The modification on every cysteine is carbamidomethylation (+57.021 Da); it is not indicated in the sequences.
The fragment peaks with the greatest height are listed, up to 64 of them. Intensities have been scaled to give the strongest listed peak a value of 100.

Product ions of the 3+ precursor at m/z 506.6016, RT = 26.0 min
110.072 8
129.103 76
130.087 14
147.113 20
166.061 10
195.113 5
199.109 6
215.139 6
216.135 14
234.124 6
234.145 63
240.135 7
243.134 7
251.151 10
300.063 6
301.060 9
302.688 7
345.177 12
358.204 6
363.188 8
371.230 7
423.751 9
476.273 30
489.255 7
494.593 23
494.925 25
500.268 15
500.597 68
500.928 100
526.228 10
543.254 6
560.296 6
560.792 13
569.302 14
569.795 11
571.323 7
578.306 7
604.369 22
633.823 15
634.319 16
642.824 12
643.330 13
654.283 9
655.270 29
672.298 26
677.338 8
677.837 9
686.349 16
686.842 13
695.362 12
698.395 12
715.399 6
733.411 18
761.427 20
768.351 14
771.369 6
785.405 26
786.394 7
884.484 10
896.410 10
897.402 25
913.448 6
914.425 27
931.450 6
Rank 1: QQ[Deamidated]REELEKLESK - 0.98
Mods: deamidation on Q2; Monoisotopic mass: 1516.7733 Da; Share of listed intensity explained: 75%; Bonds covered: 9 of 11; Protein: Kinesin-like protein KIF16B (KIF16B, Q96L93); Location: 601-612
Identified fragments: p-17^3 500.928, y1-18 129.103, p-18^3 500.597, y2 234.145, y4 476.273, b5-17 655.270, b7 914.425, b5 672.298, b7-17 897.402, y5 604.369, y1 147.113, y6 733.411, b10-17^2 634.319, b11^2 686.349, b10-18^2 633.823, b9-18^2 569.302, y1-17 130.087, b6-17 768.351, y2-18 216.135, b10^2 13C 643.330, b10^2 642.824, y3-18 345.177, y11^2 695.362, b9-17^2 569.795, b7-18 896.410, b4-17 526.228, b5-18 654.283, b11-17^2 677.837, y7^2 423.751, b11-18^2 677.338, y3 363.188, y5^2 302.688, internal-EL 243.134, internal-LEK 371.230, b9^2 578.306, internal-EL-28 215.139, y6-18 715.399, y6-18^2 358.204, b4 543.254

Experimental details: The biological source of the sample is Homo sapiens. The proteins were cleaved with trypsin. Fragmentation used: HCD.